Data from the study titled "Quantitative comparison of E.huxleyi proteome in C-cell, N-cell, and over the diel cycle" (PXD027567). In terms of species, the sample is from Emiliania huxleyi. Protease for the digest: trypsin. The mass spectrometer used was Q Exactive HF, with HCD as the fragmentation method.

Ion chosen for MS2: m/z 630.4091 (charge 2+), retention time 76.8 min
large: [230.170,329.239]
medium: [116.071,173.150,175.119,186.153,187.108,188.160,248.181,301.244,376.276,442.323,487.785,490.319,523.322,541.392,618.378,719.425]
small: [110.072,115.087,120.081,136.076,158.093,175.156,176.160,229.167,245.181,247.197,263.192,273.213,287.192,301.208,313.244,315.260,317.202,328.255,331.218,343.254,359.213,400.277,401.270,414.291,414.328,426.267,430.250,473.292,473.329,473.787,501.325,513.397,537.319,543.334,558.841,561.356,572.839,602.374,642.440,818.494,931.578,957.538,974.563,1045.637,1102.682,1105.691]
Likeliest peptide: (tmt)-VLVTGANK(tmt), probability 99%
Error: +1.7 ppm
Intensity explained: 58%
Cleavages seen: 7 of 7
Precursor neutral mass: 1258.804 Da
Order taken from the database: none
Fragment matches: 230.170: tag ion, 301.244: a1, 329.239: b1, 376.276: y1, 414.328: a2, 442.323: b2, 473.292: y2-NH3, 490.319: y2, 513.397: a3, 541.392: b3, 561.356: y3, 618.378: y4, 642.440: b4, 719.425: y5, 818.494: y6, 931.578: y7